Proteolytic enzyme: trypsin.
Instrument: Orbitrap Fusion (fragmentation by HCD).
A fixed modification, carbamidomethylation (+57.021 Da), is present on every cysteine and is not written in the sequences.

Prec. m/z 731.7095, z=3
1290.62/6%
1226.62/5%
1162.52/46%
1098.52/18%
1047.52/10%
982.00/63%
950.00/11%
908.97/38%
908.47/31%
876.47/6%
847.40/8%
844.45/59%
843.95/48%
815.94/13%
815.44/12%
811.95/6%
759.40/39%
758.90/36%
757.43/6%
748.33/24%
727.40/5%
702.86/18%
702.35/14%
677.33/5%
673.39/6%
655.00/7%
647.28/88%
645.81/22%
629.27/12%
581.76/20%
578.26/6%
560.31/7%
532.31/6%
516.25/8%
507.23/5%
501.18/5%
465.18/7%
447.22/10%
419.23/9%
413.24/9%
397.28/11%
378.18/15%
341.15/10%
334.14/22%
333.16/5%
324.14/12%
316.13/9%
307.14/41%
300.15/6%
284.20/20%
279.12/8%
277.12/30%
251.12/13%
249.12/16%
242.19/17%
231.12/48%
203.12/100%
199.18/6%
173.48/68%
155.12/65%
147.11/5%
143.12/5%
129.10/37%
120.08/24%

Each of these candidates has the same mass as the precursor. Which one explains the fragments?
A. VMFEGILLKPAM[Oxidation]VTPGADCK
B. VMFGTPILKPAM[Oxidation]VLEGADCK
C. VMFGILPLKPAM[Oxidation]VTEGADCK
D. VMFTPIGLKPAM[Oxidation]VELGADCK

Option A: VMFEGILLKPAM[Oxidation]VTPGADCK. b and y ions matched: 21 for A, 7 for B, 7 for C and 7 for D.

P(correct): 99%
Ion assignments: immonium F 120.08, y1-H2O 129.10, y1 147.11, a2 203.12, b2 231.12, int(LK) 242.19, int(FE-CO) 249.12, int(MF-CO) 251.12, int(FE) 277.12, int(MF) 279.12, int(GIL) 284.20, int(EGI) 300.15, y2 307.14, int(PAM[Oxidation]) 316.13, y6++ 324.14, int(FEG) 334.14, int(PGAD) 341.15, b3 378.18, int(GILL) 397.28, int(EGIL) 413.24, int(FEGI) 447.22, int(MFEG) 465.18, int(PGADC) 501.18, b4 507.23, int(PAM[Oxidation]VT) 516.25, y11++ 581.76, y6-H2O 629.27, y12++ 645.81, y6 647.28, y18+++ 655.00, b6 677.33, y13++ 702.35, y13++ isotope 702.86, y7 748.33, y14++ 758.90, y14++ isotope 759.40, y16-CH4SO++ 811.95, y15++ 815.44, y15++ isotope 815.94, y16++ 843.95, y16++ isotope 844.45, y8 847.40, y17-CH4SO++ 876.47, y17++ 908.47, y17++ isotope 908.97, y18-CH4SO++ 950.00, y18++ 982.00, y19++ 1047.52, y11-CH4SO 1098.52, y11 1162.52, y12-CH4SO 1226.62, y12 1290.62